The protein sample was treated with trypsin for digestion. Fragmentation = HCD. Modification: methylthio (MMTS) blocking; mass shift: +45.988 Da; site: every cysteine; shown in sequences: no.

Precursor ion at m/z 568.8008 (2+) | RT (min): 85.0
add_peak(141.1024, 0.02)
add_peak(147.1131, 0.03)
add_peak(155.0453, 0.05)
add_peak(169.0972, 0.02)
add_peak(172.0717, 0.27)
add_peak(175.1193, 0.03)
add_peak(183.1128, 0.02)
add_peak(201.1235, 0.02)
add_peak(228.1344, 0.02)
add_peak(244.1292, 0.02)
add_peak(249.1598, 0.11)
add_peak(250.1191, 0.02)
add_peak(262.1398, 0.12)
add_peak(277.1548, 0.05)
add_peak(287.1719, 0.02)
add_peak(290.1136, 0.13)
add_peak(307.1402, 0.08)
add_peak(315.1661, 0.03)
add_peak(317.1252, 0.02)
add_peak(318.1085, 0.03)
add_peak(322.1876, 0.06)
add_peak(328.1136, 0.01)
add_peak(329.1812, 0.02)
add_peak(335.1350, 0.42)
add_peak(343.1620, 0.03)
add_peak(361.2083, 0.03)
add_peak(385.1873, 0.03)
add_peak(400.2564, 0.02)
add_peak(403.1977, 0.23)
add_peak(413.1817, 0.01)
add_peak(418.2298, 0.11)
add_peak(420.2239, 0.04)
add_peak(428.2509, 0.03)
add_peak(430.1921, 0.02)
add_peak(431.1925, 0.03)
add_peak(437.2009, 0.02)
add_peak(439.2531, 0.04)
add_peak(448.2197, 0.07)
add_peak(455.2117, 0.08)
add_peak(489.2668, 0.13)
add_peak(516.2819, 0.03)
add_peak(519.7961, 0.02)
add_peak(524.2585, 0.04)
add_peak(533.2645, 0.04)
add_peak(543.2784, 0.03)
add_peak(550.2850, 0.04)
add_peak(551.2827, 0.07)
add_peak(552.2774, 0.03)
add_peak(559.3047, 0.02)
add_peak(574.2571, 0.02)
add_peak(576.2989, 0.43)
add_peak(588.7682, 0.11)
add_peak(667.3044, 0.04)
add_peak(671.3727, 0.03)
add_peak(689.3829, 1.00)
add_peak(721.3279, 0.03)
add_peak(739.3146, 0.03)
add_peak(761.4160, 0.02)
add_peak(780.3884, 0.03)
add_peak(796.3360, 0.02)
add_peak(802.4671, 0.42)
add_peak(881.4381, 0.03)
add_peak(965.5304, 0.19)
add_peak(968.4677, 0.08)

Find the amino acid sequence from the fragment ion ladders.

From precursor m/z 568.8008 and charge 2+, the neutral mass comes to 1135.587 Da.

For the y series, read from the C-terminus and start from water plus a proton (19.018):
y1 147.1131: +128.0953 = K
y2 262.1398: +115.0267 = D
y3 361.2083: +99.0685 = V
y4 418.2298: +57.0215 = G
y5 489.2668: +71.0370 = A
y6 576.2989: +87.0321 = S
y7 689.3829: +113.0840 = L/I
y8 802.4671: +113.0842 = L/I
y9 965.5304: +163.0633 = Y
Last y ion to whole peptide (MH+): 171.06 = a gap (could be G + N, in either order)

b series read N-terminus first; origin at a proton (1.007):
b2 172.0717: +171.0644 = a gap (could be G + N, in either order)
b3 335.1350: +163.0633 = Y
b4 448.2197: +113.0847 = L/I

Reading, N- to C-terminus: [171.0644 Da]YLLSAGVDK (unresolved stretches are given as masses). Any L could be I.

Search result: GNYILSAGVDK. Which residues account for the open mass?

The gap of 171.0644 is GN, calculated 171.064.
The peptide's calculated mass is 1135.587 Da.

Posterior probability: 99%
Fragment matches:
y1+: 147.1131
b2-NH3+: 155.0453
b2+: 172.0717
internal LS-H2O: 183.1128
internal LS: 201.1235
internal AGV: 228.1344
y2-H2O+: 244.1292
internal YI-CO: 249.1598
y2+: 262.1398
internal YI: 277.1548
a3+: 307.1402
internal SAGV: 315.1661
b3-H2O+: 317.1252
b3-NH3+: 318.1085
internal LSAG: 329.1812
b3+: 335.1350
internal AGVD: 343.1620
y3+: 361.2083
y4+: 418.2298
a4+: 420.2239
b4-NH3+: 431.1925
b4+: 448.2197
y5+: 489.2668
y6+: 576.2989
y7-H2O+: 671.3727
y7+: 689.3829
y8+: 802.4671
y9+: 965.5304